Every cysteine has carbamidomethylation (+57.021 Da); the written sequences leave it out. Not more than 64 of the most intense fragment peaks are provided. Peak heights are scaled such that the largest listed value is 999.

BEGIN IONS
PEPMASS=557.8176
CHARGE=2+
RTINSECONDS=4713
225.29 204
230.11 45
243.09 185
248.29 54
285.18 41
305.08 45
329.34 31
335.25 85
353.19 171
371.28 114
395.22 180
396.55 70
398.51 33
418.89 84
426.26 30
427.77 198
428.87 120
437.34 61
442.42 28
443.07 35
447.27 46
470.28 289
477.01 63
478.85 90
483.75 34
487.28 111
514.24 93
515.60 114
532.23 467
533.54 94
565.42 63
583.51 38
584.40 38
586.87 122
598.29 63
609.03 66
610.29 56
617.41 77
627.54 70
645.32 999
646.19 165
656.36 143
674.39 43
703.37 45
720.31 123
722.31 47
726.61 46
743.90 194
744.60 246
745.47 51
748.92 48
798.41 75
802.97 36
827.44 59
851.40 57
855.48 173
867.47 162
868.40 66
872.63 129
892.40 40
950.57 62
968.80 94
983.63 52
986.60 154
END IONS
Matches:
1. (fo)-ITQVLHFTK	90%
Modifications: formylation on the N-terminus; Theoretical neutral mass: 1113.6182 Da; Share of listed intensity explained: 60%; Cleavages seen: 7 of 8; Precursor neutral mass: 1113.621 Da; Residues whose order the peaks leave open: T8-K9
Peak identities: b2-H2O (225.29), y2-H2O (230.11), b2 (243.09), y2 (248.29), b3-H2O (353.19), b3 (371.28), y3 (395.22), b4 (470.28), y8++ (487.28), y4-H2O (514.24), y4 (532.23), b5-H2O (565.42), b5 (583.51), y5 (645.32), y5 isotope (646.19), b6-NH3 (703.37), b6 (720.31), y6 (744.60), y6 isotope (745.47), y7-NH3 (855.48), b7 (867.47), b7 isotope (868.40), y7 (872.63), b8-H2O (950.57)

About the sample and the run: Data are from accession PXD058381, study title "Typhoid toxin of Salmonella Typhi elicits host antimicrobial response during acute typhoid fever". The sample comes from Homo sapiens. Recorded for this sample: material: blood plasma, immunodepleted of 14 abundant proteins. The peptides come from proteins digested with trypsin. The measurements used LTQ Orbitrap Elite as the mass spectrometer and CID for fragmentation. Fragment m/z values are accurate only to about 0.5.